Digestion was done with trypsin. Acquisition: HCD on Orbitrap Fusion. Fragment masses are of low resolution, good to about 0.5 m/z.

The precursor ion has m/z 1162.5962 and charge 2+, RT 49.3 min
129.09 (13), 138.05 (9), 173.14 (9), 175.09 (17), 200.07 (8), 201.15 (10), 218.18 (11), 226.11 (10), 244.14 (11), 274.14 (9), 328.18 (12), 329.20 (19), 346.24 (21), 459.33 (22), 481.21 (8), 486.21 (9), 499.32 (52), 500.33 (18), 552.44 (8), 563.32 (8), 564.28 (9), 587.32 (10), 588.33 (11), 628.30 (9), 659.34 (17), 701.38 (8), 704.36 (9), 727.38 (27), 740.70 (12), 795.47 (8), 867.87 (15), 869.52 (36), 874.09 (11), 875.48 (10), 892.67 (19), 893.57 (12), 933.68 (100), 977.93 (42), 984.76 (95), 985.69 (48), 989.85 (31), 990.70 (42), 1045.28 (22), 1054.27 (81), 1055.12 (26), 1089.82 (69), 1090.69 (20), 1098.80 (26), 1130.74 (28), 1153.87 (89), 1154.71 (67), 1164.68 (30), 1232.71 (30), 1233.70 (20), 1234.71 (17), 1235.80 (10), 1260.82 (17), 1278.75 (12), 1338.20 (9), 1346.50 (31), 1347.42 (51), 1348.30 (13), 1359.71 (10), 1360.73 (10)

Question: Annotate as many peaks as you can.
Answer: y2 +AK 218.18; y3 +Q 346.24; y4 +I 459.33; y5 +E 588.33; y6 +A 659.34; y8 +SE 875.48; y12 1359.71; y15^2+ +LQH 869.52; b2 +SI 201.15; b3 +Q 329.20; b5 +EE 587.32; b16^2+ 933.68; b18^2+ +IQ 1054.27; b19^2+ +A 1089.82; y1-18 129.09; y2-18 200.07; y3-18 328.18; a2 173.14; precursor-18^2+ 1153.87; y12 M+1 1360.73

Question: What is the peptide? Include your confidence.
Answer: SIQEELQHLRQSSEAEIQAK
Confidence in the match: secure, 99%

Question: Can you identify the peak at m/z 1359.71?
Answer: m/z 1359.71 corresponds to y12, i.e. the last 12 residues (LRQSSEAEIQAK), charge 1+.

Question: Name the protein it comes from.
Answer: Plectin (Plec, Q9QXS1), residues 1562 to 1581.

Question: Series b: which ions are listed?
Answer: b2, b3, b5, b16, b18 and b19.